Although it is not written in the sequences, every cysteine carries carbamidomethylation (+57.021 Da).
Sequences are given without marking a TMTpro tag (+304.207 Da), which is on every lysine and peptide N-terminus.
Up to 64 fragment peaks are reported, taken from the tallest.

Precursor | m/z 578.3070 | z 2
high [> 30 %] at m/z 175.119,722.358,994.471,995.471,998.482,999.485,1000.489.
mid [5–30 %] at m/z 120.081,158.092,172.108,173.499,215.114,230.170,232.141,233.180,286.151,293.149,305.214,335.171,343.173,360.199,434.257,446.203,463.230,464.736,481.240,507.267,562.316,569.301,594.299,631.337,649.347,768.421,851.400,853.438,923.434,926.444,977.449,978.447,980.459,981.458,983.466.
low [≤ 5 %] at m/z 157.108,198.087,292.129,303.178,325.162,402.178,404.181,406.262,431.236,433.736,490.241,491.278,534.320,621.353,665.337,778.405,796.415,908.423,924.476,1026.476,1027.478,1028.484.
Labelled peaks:
175.119 → y1
232.141 → y2
303.178 → y3
360.199 → y4
507.267 → y5
594.299 → y6
665.337 → y7
722.358 → y8
434.257 → b1
491.278 → b2
562.316 → b3
649.347 → b4
796.415 → b5
853.438 → b6
924.476 → b7
157.108 → y1-H2O
158.092 → y1-NH3
215.114 → y2-NH3
286.151 → y3-NH3
343.173 → y4-NH3
490.241 → y5-NH3
631.337 → b4-H2O
778.405 → b5-H2O
406.262 → a1
534.320 → a3
621.353 → a4
768.421 → a5
569.301 → parent-H2O²⁺
292.129 → int. SFG
120.081 → Imm-F
305.214 → intact tag
Best hit: EGASFGAGR, secure
Mods: only the fixed ones
Chemical formula: C43[13C]7H79N13[15N]2O16
Calculated monoisotopic mass: 1154.6005 Da
Error: -0.9 ppm
Intensity explained: 37%
Cleavages seen: 8 of 8
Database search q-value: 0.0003
Measured neutral mass: 1154.599 Da
Residues the ladder does not order: none

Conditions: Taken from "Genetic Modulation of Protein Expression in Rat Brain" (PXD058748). Sample species: Rattus norvegicus. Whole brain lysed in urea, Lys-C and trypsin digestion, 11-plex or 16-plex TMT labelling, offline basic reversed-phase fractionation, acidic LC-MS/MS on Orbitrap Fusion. The enzyme used for digestion was trypsin. The fragmentation method was HCD, and the measurements were made on Orbitrap Fusion.